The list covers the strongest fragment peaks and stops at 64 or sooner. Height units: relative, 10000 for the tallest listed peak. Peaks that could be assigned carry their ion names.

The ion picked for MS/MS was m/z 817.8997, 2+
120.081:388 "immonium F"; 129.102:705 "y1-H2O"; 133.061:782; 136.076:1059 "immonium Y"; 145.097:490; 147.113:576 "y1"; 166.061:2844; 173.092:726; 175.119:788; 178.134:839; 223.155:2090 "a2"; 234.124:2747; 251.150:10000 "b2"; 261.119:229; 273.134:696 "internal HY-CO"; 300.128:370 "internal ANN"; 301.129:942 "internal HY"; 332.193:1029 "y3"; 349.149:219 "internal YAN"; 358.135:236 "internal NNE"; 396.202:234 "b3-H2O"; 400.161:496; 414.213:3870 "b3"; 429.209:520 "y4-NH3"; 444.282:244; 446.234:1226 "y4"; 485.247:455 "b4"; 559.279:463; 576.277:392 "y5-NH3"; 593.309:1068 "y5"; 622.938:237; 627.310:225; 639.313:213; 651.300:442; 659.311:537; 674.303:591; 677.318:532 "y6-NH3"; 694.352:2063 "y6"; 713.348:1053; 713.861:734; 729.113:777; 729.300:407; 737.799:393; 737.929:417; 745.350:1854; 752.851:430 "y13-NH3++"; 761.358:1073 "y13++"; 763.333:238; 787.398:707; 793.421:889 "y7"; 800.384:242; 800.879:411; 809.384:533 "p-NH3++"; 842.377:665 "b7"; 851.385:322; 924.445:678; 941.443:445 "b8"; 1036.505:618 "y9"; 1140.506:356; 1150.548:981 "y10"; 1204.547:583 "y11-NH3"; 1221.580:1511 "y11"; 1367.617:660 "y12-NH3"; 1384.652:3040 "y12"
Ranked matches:
1. LHYANNEVTFNGQK (99%)
Modifications: none | Formula: C72H107N21O23 | Monoisotopic mass: 1633.7849 Da | Error: -0.0 ppm | Explained intensity: 65% | Backbone bonds with an ion: 11 of 13 | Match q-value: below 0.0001

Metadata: Digestion enzyme: trypsin. The peptides were measured on Q Exactive.